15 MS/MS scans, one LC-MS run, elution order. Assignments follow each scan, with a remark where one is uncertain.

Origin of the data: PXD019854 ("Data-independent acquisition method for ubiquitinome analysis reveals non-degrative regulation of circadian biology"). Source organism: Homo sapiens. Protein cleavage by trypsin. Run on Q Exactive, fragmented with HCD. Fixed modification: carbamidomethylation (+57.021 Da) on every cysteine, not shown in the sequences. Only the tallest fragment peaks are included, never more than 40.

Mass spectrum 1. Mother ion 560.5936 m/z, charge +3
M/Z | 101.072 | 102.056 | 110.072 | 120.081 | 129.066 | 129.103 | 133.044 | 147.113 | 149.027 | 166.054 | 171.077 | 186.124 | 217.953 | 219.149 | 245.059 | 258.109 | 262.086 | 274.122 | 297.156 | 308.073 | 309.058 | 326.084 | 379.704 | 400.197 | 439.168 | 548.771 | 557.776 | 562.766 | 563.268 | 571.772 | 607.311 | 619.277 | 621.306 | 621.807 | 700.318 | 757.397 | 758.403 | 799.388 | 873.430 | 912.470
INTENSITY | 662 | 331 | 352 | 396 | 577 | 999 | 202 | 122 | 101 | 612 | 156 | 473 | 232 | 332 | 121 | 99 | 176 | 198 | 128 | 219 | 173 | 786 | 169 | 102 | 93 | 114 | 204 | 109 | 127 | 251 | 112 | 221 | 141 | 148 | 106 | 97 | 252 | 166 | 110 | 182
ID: GAEGKPPGHSSHVLCM(ox), probability 90%
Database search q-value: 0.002
Explained peaks: 101.07 a_2, 102.06 imm(E), 110.07 imm(H), 129.07 b_2, 133.04 imm(C(cam)), 166.05 y_1, 258.11 b_3, 262.09 y_2-CH4SO, 308.07 y_2-H2O, 326.08 y_2, 439.17 y_3, 562.77 b_12-H2O^2+, 563.27 b_12-H2O^2+ iso1, 571.77 b_12^2+, 619.28 y_11^2+, 621.31 b_13^2+, 621.81 b_13^2+ iso1

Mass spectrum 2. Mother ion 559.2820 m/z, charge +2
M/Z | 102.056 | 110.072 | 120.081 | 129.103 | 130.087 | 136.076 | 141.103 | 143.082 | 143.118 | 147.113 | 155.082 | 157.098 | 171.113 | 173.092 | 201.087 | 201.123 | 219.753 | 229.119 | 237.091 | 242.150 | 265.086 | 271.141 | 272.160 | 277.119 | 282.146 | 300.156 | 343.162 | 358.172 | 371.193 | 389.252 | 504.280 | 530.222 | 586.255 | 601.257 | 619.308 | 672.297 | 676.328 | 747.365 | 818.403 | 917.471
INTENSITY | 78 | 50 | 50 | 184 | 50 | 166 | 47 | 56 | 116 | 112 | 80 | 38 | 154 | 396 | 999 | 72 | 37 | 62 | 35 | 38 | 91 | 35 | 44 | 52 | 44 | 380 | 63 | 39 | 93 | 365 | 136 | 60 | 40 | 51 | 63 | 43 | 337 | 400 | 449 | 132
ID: AEVAAGDDK(gg)K, probability 90%
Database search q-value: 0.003
Explained peaks: 102.06 imm(E), 129.10 y_1-H2O, 130.09 y_1-NH3, 143.08 internal AA, 143.12 internal VA-CO, 147.11 y_1, 171.11 internal VA, 173.09 a_2, 201.09 b_2, 201.12 internal EV-CO, 229.12 internal EV, 242.15 internal VAA, 272.16 a_3, 282.15 b_3-H2O, 300.16 b_3, 358.17 internal DK(gg), 371.19 b_4, 389.25 y_2, 504.28 y_3, 530.22 internal GDDK(gg), 619.31 y_4, 676.33 y_5, 747.37 y_6, 818.40 y_7, 917.47 y_8

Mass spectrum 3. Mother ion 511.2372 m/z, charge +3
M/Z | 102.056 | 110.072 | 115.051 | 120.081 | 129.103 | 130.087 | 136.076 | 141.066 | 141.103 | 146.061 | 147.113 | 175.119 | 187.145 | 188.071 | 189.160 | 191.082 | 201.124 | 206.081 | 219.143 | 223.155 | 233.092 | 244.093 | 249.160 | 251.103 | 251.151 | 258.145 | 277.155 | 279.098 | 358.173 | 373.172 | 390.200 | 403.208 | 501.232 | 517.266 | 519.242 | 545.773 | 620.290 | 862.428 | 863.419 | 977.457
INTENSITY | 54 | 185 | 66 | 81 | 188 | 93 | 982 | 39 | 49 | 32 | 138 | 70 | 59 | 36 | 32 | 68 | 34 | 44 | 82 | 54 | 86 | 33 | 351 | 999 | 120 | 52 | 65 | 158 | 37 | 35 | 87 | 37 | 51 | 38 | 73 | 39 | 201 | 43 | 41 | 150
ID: DYYLN(deam)K(gg)TENEK, probability 90%
Explained peaks: 102.06 imm(E), 129.10 y_1-H2O, 130.09 y_1-NH3, 136.08 imm(Y), 147.11 y_1, 244.09 internal EN, 249.16 internal YL-CO, 251.10 a_2, 258.15 y_2-H2O, 277.16 internal YL, 279.10 b_2, 358.17 internal N(deam)K(gg), 373.17 y_3-NH3, 390.20 y_3, 501.23 y_4-H2O, 519.24 y_4, 545.77 y_8^2+, 620.29 y_5, 862.43 y_6, 977.46 y_7

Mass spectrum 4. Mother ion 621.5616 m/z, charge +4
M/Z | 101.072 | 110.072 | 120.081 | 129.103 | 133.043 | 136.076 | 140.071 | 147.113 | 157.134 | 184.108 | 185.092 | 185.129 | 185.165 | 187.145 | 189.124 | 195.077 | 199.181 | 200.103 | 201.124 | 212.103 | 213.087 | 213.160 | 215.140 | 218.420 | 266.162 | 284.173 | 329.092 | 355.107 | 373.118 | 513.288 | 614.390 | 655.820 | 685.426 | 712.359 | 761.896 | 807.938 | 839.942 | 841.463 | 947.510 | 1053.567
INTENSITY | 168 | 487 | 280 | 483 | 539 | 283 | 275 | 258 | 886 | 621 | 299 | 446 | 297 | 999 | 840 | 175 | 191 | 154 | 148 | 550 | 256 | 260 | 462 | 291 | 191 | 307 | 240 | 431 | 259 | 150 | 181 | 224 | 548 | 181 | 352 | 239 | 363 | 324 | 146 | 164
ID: ETCAQTLGVVLK(gg)HM(ox)NETGVHK as its M+1 isotope, probability 90%
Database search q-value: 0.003
Explained peaks: 101.07 imm(Q), 110.07 imm(H), 129.10 y_1-H2O, 133.04 imm(C(cam)), 147.11 y_1, 213.09 b_2-H2O, 266.16 y_2-H2O, 284.17 y_2, 373.12 b_3-H2O, 655.82 y_10^2+, 712.36 y_11^2+, 761.90 y_12^2+, 807.94 y_14-CH4SO^2+, 839.94 y_14^2+

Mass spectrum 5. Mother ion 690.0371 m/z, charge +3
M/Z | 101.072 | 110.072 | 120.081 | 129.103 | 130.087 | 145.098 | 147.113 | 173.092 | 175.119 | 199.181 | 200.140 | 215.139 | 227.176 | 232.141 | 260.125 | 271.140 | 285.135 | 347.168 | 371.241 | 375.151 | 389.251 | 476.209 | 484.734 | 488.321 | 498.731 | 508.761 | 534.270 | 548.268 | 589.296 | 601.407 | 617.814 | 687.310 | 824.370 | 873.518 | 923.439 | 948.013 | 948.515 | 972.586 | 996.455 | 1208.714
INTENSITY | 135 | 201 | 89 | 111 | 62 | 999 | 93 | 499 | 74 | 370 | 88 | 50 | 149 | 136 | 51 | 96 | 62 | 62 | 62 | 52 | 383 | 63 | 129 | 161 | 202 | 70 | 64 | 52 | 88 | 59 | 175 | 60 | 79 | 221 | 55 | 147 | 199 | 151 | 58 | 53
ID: TASDLSHFHVVGTNIVK(gg)K as its M+1 isotope, probability 99%
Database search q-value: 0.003
Explained peaks: 110.07 imm(H), 120.08 imm(F), 129.10 y_1-H2O, 130.09 y_1-NH3, 145.10 a_2, 147.11 y_1, 173.09 b_2, 260.13 b_3, 285.14 internal HF, 371.24 y_2-H2O, 375.15 b_4, 389.25 y_2, 488.32 y_3, 498.73 b_9^2+, 548.27 b_10^2+, 601.41 y_4, 873.52 y_7, 948.01 y_16^2+, 948.52 y_16^2+ iso1, 972.59 y_8, 996.46 b_9, 1208.71 y_10

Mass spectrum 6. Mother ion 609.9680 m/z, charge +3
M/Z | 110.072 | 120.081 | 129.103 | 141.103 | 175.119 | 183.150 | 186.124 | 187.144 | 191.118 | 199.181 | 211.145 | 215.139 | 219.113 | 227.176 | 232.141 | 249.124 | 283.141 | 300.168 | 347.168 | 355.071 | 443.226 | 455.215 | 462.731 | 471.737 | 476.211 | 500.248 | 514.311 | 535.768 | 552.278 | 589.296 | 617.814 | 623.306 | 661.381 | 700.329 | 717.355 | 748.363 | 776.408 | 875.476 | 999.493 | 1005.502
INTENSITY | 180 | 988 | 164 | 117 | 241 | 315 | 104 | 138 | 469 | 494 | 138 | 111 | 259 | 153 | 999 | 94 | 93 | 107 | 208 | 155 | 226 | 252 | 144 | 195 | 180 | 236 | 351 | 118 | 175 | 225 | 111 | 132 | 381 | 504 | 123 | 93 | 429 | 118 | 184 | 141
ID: PIEDPANDTVDFPK(gg)R, probability 99%
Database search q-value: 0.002
Explained peaks: 120.08 imm(F), 175.12 y_1, 183.15 a_2, 211.15 b_2, 283.14 internal PAN, 455.22 b_4, 514.31 y_3, 623.31 b_6, 661.38 y_4, 776.41 y_5, 875.48 y_6

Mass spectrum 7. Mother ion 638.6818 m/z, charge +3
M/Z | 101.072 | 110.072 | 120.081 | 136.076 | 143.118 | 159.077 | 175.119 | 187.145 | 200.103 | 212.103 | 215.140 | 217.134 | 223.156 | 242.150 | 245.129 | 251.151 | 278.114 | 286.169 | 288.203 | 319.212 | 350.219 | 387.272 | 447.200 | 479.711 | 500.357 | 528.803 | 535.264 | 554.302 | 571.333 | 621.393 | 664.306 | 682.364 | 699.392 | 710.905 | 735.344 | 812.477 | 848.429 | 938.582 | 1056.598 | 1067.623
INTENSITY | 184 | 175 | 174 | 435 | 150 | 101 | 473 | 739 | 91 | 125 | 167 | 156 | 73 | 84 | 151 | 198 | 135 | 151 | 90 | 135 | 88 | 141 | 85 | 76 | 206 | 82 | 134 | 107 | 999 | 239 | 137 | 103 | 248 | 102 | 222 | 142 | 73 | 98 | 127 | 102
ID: ASAQTLLGDPFLQPGK(gg)R as its M+1 isotope, probability 90%
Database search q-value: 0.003
Explained peaks: 101.07 imm(Q), 120.08 imm(F), 159.08 b_2, 175.12 y_1, 212.10 b_3-H2O, 286.17 y_4^2+, 528.80 y_8^2+, 571.33 y_4, 682.36 y_5-NH3, 699.39 y_5, 812.48 y_6, 1056.60 y_8

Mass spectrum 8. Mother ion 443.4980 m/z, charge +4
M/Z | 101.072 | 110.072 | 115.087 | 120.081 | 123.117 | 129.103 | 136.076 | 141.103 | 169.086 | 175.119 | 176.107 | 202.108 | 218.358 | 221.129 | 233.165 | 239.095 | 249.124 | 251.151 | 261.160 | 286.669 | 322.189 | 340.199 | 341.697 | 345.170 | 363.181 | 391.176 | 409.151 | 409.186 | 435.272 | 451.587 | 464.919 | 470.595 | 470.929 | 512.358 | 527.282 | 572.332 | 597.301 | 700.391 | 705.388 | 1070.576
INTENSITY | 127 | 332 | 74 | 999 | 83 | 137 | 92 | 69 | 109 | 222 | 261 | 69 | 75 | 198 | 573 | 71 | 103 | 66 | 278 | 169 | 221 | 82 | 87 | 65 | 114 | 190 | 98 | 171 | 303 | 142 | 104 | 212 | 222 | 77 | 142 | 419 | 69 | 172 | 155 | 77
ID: LFTPK(gg)QEIQHLFR, probability 99%
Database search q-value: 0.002
Explained peaks: 101.07 imm(Q), 110.07 imm(H), 120.08 imm(F), 175.12 y_1, 221.13 internal FT-CO, 233.17 a_2, 249.12 internal FT, 251.15 internal HL, 261.16 b_2, 286.67 y_4^2+, 322.19 y_2, 340.20 internal PK(gg), 435.27 y_3, 470.60 y_10^3+, 470.93 y_10^3+ iso1, 572.33 y_4, 597.30 internal PK(gg)QE, 700.39 y_5, 705.39 y_10^2+, 1070.58 y_8

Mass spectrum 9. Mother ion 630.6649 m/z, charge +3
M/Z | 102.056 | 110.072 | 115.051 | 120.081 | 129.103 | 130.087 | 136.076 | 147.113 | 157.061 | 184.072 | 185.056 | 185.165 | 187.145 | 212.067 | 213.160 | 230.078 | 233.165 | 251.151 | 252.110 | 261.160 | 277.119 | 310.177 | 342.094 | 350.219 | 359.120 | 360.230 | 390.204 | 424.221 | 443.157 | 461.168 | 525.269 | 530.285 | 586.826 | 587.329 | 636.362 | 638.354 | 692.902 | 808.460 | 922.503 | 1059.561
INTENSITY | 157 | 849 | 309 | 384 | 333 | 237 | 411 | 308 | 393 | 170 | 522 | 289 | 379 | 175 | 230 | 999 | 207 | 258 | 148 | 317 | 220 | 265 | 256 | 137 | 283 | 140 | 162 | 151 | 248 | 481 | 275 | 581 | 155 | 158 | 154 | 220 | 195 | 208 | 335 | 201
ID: NN(deam)EFIVIHNGIITNYK, probability 60%; alternatively N(deam)NEFIVIHNGIITNYK, probability 40%
Explained peaks for the leading candidate: 102.06 imm(E), 110.07 imm(H), 120.08 imm(F), 129.10 y_1-H2O, 130.09 y_1-NH3, 136.08 imm(Y), 147.11 y_1, 185.17 internal IV-CO, 212.07 b_2-H2O, 213.16 internal IV, 230.08 b_2, 233.17 internal FI-CO, 251.15 internal IH, 252.11 internal HN, 261.16 internal FI, 277.12 internal EF, 310.18 y_2, 342.09 b_3-NH3, 350.22 internal VIH, 359.12 b_3, 360.23 internal FIV, 390.20 internal EFI, 424.22 y_3, 525.27 y_4, 530.29 y_9^2+, 586.83 y_10^2+, 587.33 y_10^2+ iso1, 636.36 y_11^2+, 638.35 y_5, 692.90 y_12^2+, 808.46 y_7, 922.50 y_8, 1059.56 y_9

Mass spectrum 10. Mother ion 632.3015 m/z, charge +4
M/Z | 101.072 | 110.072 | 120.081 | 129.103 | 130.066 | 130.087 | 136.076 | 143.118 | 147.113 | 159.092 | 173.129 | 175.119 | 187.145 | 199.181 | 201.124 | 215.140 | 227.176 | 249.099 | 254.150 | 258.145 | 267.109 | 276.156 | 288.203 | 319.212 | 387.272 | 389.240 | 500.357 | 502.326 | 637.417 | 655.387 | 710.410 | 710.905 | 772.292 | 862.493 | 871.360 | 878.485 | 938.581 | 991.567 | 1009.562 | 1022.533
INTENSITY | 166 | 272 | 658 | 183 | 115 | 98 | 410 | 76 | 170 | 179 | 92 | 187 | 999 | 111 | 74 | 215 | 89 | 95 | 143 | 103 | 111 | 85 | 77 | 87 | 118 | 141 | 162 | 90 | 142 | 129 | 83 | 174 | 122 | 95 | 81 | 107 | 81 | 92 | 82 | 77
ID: EHFQDDVFNEK(gg)GWNYILEK as its M+1 isotope, probability 90%
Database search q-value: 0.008
Explained peaks: 101.07 imm(Q), 110.07 imm(H), 120.08 imm(F), 129.10 y_1-H2O, 130.09 y_1-NH3, 136.08 imm(Y), 147.11 y_1, 159.09 imm(W), 199.18 internal IL-CO, 227.18 internal IL, 249.10 b_2-H2O, 258.15 y_2-H2O, 267.11 b_2, 276.16 y_2, 389.24 y_3, 502.33 y_4, 772.29 b_6, 871.36 b_7, 1022.53 y_8

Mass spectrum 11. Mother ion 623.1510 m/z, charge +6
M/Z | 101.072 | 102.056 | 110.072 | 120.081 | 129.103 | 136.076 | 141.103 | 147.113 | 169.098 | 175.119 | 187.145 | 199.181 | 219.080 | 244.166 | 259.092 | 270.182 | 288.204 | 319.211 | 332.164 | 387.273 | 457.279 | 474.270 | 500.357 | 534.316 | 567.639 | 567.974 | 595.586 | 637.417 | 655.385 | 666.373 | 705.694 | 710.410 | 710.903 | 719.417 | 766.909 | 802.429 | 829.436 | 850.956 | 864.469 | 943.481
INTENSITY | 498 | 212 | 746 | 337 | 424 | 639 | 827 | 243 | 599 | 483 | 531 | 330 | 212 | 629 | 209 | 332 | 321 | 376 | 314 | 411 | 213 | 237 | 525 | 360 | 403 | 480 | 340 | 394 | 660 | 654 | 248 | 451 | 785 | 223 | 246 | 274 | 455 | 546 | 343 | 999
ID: no reliable match

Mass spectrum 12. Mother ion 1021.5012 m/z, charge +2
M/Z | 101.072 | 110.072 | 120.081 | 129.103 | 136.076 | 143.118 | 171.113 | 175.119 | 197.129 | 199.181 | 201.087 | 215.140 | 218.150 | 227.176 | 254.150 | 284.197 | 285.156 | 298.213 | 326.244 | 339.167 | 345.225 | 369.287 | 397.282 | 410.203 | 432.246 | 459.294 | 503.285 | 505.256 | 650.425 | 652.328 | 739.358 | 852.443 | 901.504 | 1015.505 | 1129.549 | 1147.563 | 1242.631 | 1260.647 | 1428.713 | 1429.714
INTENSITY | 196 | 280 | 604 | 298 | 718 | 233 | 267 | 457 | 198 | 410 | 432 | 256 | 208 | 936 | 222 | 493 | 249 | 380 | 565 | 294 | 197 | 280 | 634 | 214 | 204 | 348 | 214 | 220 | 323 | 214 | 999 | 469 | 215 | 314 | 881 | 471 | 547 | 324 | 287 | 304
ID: AELGNQWINYISFCGLR as its M+1 isotope, probability 85%; alternatively AELGN(deam)QWINYISFCGLR, probability 10%
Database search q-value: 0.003
Explained peaks for the leading candidate: 101.07 imm(Q), 120.08 imm(F), 136.08 imm(Y), 143.12 internal LG-CO, 171.11 internal LG, 175.12 y_1, 201.09 b_2, 285.16 internal LGN, 345.23 y_3, 505.26 y_4, 652.33 y_5, 739.36 y_6, 852.44 y_7, 1015.51 y_8, 1129.55 y_9, 1242.63 y_10, 1428.71 y_11, 1429.71 y_11 iso1

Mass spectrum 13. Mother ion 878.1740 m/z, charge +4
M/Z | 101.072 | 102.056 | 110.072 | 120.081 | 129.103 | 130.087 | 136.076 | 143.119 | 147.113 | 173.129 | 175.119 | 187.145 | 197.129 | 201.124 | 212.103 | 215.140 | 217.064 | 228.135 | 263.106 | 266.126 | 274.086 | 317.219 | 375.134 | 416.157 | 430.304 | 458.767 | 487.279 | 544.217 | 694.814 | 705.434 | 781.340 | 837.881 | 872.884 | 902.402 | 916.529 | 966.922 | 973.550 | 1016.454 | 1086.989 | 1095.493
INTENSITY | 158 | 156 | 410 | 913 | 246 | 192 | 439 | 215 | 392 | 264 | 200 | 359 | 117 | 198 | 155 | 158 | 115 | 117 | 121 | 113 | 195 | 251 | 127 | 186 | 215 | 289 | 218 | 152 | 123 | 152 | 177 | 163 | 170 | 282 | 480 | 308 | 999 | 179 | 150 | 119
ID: YDHQAEEDLRNW(kyn)IEEVTGM(ox)SIGPNFQLGLK, probability 35%
Explained peaks: 101.07 imm(Q), 102.06 imm(E), 110.07 imm(H), 120.08 imm(F), 129.10 y_1-H2O, 130.09 y_1-NH3, 136.08 imm(Y), 147.11 y_1, 173.13 internal VT-CO, 201.12 internal VT, 212.10 internal PN, 266.13 internal HQ, 317.22 y_3, 416.16 b_3, 430.30 y_4, 458.77 y_8^2+, 487.28 y_9^2+, 544.22 b_4, 705.43 y_6, 781.34 b_12^2+, 837.88 b_13^2+, 902.40 b_14^2+, 916.53 y_8, 966.92 b_15^2+, 973.55 y_9, 1016.45 b_16^2+, 1086.99 b_18-NH3^2+, 1095.49 b_18^2+

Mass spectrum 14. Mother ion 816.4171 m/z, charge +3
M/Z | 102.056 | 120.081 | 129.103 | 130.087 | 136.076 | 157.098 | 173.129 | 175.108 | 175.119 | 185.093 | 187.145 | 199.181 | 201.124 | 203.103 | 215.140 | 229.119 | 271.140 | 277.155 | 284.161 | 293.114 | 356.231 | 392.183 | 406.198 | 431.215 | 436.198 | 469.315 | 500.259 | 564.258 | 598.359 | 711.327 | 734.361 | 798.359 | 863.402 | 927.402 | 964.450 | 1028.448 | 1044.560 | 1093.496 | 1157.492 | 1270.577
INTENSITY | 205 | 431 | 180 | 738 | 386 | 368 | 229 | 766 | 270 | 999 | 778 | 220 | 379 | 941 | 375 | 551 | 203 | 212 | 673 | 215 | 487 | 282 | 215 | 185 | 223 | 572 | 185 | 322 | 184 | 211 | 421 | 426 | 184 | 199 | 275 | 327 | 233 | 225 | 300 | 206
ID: TTVEYLIK(gg)LLETESFQM(ox)NR as its M+2 isotope, probability 99%
Explained peaks: 102.06 imm(E), 120.08 imm(F), 136.08 imm(Y), 173.13 internal TV-CO, 175.11 a_2, 175.12 y_1, 185.09 b_2-H2O, 201.12 internal TV, 203.10 b_2, 229.12 internal VE, 277.16 internal YL, 284.16 b_3-H2O, 293.11 internal EY, 356.23 internal IK(gg), 392.18 internal VEY, 406.20 internal EYL, 431.22 b_4, 436.20 y_3, 469.32 internal LIK(gg), 500.26 y_4-CH4SO, 564.26 y_4, 598.36 internal K(gg)LLE, 711.33 y_5, 734.36 y_6-CH4SO, 798.36 y_6, 863.40 y_7-CH4SO, 927.40 y_7, 964.45 y_8-CH4SO, 1028.45 y_8, 1093.50 y_9-CH4SO, 1157.49 y_9, 1270.58 y_10

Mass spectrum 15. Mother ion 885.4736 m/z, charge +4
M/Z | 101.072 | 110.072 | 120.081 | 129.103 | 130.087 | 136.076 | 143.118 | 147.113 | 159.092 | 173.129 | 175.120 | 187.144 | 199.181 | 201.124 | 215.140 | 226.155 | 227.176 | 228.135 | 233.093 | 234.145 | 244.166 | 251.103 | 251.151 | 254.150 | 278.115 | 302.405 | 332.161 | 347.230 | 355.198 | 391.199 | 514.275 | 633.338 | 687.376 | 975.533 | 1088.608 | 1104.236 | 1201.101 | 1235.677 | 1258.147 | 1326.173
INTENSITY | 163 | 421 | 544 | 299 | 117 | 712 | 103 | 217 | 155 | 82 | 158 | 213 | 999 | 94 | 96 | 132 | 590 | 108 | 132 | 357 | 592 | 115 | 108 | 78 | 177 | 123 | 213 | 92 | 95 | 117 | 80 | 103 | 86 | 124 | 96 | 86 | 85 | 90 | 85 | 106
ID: ILYNLGLVHLTMQQYASAFHFLSAAINFQPK as its M+3 isotope, probability 55%
Explained peaks: 101.07 imm(Q), 110.07 imm(H), 120.08 imm(F), 129.10 y_1-H2O, 130.09 y_1-NH3, 136.08 imm(Y), 147.11 y_1, 173.13 internal LS-CO, 187.14 internal LT-CO, 199.18 a_2, 201.12 internal LS, 215.14 internal LT, 226.16 y_2-H2O, 227.18 b_2, 228.14 internal NL, 244.17 y_2, 251.15 internal HL, 278.12 internal YN, 355.20 y_3-NH3, 391.20 internal LYN, 633.34 y_5, 975.53 y_9, 1088.61 y_10, 1235.68 y_11